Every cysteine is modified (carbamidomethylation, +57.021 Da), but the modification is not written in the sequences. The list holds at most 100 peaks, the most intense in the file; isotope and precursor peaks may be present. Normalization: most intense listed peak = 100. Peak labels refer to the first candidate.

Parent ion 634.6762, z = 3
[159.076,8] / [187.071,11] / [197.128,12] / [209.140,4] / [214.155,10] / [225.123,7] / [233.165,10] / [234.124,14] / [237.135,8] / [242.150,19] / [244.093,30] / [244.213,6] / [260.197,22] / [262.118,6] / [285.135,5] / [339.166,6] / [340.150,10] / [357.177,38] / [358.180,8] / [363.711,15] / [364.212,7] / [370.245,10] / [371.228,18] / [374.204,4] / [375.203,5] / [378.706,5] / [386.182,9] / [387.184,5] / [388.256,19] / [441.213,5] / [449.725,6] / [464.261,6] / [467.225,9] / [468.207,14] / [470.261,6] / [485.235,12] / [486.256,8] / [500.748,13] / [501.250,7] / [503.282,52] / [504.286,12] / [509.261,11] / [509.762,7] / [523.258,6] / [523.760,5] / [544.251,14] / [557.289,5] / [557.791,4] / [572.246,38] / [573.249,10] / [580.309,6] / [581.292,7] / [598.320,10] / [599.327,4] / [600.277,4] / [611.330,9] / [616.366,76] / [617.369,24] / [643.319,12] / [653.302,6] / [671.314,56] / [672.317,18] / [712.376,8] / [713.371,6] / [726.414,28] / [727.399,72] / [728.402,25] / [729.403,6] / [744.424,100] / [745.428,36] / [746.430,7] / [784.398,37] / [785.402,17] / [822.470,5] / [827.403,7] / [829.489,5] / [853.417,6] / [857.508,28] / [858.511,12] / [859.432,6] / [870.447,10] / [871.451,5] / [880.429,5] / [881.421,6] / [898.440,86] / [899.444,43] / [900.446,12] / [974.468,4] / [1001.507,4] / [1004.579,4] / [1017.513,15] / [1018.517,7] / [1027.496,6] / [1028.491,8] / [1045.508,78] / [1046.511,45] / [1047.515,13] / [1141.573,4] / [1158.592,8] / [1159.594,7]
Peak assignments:
260.197	y2 +LK
388.256	y3 +Q
503.282	y4 +D
616.366	y5 +I
744.424	y6 +Q
857.508	y7 +L
1004.579	y8 +F
187.071	b2 +AD
572.246	b5 +TFH
671.314	b6 +V
784.398	b7 +L
898.440	b8 +N
449.725	b8(2+)
1045.508	b9 +F
523.258	b9(2+)
1158.592	b10 +L
370.245	y3-18
371.228	y3-17
486.256	y4-17
726.414	y6-18
727.399	y6-17
363.711	y6-18(2+)
653.302	b6-18
880.429	b8-18
881.421	b8-17
441.213	b8-17(2+)
1027.496	b9-18
1028.491	b9-17
1141.573	b10-17
159.076	a2
544.251	a5
643.319	a6
870.447	a8
1017.513	a9
209.140	internal HV-28
214.155	internal LQ-28
234.124	internal NF-28
237.135	internal HV
242.150	internal LQ
244.093	internal DQ
262.118	internal NF
285.135	internal FH
357.177	internal QID
375.203	internal LNF
386.182	internal TFH
464.261	internal HVLN
470.261	internal LQID
485.235	internal QIDQ
358.180	internal QID isotope
364.212	y6-18(2+) isotope
387.184	internal TFH isotope
504.286	y4 isotope
523.760	b9(2+) isotope
573.249	b5 isotope
617.369	y5 isotope
672.317	b6 isotope
728.402	y6-17 isotope
729.403	y6-17 2nd isotope
745.428	y6 isotope
746.430	y6 2nd isotope
785.402	b7 isotope
858.511	y7 isotope
871.451	a8 isotope
899.444	b8 isotope
900.446	b8 2nd isotope
1018.517	a9 isotope
1046.511	b9 isotope
1047.515	b9 2nd isotope
1159.594	b10 isotope
Assignment: ADTFHVLNFLQIDQLK
Confidence: confident
Elemental formula: C88H136N22O25
Monoisotopic mass: 1901.0047 Da
Precursor error: +1.1 ppm
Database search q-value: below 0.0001
Protein: Uncharacterized protein (EHI_086380, C4M8Y6)
Residues: 21-36
Organism: Entamoeba histolytica
Residues whose order the peaks leave open: A1-D2, T3-H5, L15-K16

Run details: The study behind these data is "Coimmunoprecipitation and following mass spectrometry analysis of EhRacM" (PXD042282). The sample originates from Entamoeba histolytica HM-1:IMSS. Conditions of this sample: strain: HM-1:IMSS; material: trophozoites; genotype: empty vector (pEhEx-HA mock); treatment: DSP crosslinking; medium: BIS medium; extract: anti-HA co-immunoprecipitation eluate. The digesting enzyme was trypsin. These spectra were measured on Orbitrap Fusion Lumos.